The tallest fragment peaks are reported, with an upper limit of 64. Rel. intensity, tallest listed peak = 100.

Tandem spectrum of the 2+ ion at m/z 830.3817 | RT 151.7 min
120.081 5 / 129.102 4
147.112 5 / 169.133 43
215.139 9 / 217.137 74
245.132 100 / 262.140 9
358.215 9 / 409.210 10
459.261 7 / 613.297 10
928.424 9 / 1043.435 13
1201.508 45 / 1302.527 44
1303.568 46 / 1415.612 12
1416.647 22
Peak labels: y(1) (147.112) | y(2) (262.140) | y(3) (409.210) | y(5) (613.297) | y(9) (1043.435) | y(11) (1201.508) | y(12) (1302.527) | y(13) (1415.612) | b(2) (245.132) | b(3) (358.215) | b(4) (459.261) | y(1)-H2O (129.102) | a(2) (217.137) | int(LT) (215.139) | immonium F (120.081)
Potential peptides:
#1 LMLTGTDDEAGFFDK 0.99
Mods: none; Calculated mass: 1658.7498 Da; Error: -0.6 ppm; Bonds covered: 8 of 14; Protein: Acetyl-coa carboxylase (ACC, B5YMF5); Position in protein: 1732-1746

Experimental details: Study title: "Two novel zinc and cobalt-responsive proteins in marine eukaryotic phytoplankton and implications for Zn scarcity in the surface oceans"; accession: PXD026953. Digestion enzyme: trypsin. Mass spectrometer: Q Exactive.